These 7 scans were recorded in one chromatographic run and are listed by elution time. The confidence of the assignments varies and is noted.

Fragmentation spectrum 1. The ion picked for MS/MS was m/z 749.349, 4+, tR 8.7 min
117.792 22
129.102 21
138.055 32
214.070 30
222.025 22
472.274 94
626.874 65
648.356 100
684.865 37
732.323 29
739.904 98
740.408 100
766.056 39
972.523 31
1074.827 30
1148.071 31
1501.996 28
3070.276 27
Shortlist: unknown

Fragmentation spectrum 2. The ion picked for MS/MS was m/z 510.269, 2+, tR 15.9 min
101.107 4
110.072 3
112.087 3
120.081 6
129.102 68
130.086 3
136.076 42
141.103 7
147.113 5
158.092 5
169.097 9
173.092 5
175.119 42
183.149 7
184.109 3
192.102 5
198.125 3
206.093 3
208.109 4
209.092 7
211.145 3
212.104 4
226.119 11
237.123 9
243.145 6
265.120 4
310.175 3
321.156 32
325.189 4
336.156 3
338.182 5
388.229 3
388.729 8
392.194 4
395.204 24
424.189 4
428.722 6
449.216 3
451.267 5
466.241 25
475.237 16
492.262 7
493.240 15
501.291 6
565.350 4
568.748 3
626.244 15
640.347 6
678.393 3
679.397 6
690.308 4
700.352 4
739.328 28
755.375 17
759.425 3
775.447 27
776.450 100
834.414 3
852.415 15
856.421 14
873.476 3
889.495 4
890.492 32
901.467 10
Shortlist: unassigned

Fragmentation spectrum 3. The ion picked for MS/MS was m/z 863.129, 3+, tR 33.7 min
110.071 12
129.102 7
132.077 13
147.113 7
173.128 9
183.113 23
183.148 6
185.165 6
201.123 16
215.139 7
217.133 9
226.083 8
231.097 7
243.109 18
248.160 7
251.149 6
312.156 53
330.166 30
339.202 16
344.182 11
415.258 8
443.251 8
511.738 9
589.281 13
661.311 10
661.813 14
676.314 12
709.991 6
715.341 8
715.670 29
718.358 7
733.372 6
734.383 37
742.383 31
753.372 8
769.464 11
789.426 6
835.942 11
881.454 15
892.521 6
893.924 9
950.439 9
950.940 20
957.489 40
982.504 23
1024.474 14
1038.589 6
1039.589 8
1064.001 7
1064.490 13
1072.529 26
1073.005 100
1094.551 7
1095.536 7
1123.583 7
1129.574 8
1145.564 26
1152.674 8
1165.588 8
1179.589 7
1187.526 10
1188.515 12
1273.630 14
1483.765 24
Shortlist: unknown
Several fragments fit a peptide of similar m/z: VTELPFNGDDFSVAHPALSPDETK/3 at m/z 862.75, with y1 at 147.113; b2 at 201.123; y2 at 248.160; b3 at 330.166; b4 at 443.251; y5 at 589.281; y6 at 676.314; y9 at 957.489; y10 at 1094.551; y11 at 1165.588

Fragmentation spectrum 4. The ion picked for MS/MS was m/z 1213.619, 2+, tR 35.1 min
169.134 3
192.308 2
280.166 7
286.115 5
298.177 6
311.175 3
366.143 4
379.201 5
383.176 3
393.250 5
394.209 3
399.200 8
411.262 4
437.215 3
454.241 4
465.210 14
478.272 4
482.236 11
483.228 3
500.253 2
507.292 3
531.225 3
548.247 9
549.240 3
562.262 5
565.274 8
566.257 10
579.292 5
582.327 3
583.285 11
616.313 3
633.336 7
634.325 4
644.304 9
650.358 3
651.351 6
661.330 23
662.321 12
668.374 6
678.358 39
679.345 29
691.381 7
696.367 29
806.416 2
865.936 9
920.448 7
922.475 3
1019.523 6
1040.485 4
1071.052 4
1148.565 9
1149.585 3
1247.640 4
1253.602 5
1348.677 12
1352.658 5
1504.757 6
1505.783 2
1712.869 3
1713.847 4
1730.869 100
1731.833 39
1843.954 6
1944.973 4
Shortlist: no peptide assigned

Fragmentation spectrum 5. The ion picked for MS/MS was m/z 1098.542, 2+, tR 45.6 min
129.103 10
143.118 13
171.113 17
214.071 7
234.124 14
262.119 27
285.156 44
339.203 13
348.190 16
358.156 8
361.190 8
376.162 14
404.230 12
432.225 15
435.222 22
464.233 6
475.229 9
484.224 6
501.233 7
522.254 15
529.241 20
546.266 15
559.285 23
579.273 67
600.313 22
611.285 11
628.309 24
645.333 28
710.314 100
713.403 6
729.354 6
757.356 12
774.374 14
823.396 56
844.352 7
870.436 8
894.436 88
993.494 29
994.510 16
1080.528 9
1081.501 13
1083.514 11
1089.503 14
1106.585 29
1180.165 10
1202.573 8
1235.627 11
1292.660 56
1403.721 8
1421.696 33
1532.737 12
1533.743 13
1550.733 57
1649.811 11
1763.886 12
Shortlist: no confident match

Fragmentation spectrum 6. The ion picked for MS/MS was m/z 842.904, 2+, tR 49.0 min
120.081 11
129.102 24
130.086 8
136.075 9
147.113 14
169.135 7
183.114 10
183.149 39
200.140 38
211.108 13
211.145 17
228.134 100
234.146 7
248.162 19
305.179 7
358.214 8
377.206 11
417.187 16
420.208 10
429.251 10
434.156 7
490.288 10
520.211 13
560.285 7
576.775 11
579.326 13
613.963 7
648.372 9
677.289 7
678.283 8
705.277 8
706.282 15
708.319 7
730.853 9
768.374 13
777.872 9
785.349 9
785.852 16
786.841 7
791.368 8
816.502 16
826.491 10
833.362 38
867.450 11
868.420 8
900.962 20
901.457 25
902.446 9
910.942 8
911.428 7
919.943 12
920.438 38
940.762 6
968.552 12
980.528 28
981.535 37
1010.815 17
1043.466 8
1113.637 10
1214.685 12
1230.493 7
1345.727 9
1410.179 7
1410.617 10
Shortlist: none found

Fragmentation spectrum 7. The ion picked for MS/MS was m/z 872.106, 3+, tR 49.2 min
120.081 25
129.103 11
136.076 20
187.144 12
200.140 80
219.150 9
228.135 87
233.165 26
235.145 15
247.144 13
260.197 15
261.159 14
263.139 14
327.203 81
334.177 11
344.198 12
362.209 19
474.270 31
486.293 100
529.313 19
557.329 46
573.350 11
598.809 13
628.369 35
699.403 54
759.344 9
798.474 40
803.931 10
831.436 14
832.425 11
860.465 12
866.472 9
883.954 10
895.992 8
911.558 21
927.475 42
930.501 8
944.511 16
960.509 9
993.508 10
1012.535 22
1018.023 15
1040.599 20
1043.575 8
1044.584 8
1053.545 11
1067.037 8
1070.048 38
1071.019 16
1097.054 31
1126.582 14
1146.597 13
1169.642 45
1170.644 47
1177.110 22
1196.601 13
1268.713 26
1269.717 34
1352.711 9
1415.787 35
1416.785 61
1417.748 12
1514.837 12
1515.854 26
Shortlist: unassigned
Several fragments fit a peptide of similar m/z: NIVFVEELVAAAPEIK/2 at m/z 871.49, with b2 at 228.135; y2 at 260.197; b3 at 327.203; b4 at 474.270; y4 at 486.293; y5 at 557.329; y6 at 628.369; y7 at 699.403; y8 at 798.474; y9 at 911.558; b8 at 944.511; y10 at 1040.599; b9 at 1043.575; y11 at 1169.642; y12 at 1268.713; y13 at 1415.787; y14 at 1514.837

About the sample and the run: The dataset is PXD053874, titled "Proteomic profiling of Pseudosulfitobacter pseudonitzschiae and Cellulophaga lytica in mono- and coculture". Species in the dataset: Cellulophaga lytica and Pseudosulfitobacter pseudonitzschiae. Proteins were cut into peptides with trypsin. Note that the data were acquired on Orbitrap Exploris 480 with HCD fragmentation.